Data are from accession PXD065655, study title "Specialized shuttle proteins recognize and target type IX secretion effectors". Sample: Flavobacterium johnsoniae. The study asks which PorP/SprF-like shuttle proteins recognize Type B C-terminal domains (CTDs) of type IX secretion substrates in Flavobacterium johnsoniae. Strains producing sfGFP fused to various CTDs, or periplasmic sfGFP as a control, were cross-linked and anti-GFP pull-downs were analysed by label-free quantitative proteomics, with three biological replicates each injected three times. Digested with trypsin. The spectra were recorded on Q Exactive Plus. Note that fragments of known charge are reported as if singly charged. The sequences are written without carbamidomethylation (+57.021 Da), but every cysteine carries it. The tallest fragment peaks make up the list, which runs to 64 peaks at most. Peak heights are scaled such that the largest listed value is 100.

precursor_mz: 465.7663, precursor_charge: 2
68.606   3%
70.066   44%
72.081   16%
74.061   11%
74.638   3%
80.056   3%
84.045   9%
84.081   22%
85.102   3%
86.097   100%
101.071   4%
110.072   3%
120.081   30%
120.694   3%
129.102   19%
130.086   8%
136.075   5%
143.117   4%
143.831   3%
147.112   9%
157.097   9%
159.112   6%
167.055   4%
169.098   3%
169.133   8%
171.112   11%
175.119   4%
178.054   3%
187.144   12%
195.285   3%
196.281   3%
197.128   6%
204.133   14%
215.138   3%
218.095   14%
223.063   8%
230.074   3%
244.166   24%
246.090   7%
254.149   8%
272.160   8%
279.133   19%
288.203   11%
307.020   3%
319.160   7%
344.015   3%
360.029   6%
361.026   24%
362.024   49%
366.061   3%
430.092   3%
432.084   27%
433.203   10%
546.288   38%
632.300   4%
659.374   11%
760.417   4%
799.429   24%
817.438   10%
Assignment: LGTIINDGK
Confidence: 99%
Other candidates: none found
Elemental formula: C40H71N11O14
Monoisotopic mass: 929.5182 Da
Precursor mass error: -0.2 ppm
Matched intensity: 51%
Cleavages seen: 8 of 8
Protein: Uncharacterized protein (SAMN05444388_11568, A0A1M5V0J2)
Protein positions: 289-297
Protein's organism: Flavobacterium johnsoniae
Observed mass: 929.518 Da
Order not shown by the fragments: none
Annotated peaks: {"T immonium": 74.061, "K-NH3 immonium": 84.081, "L/I immonium": 86.097, "y1-H2O": 129.102, "y1-NH3": 130.086, "a2": 143.117, "y1": 147.112, "b2": 171.112, "internal-TI-CO": 187.144, "internal-TI-H2O": 197.128, "y2": 204.133, "internal-TI": 215.138, "internal-ND": 230.074, "a3": 244.166, "b3-H2O": 254.149, "b3": 272.160, "y3": 319.160, "y4": 433.203, "y5": 546.288, "y6": 659.374, "y7": 760.417, "y8-H2O": 799.429, "y8": 817.438}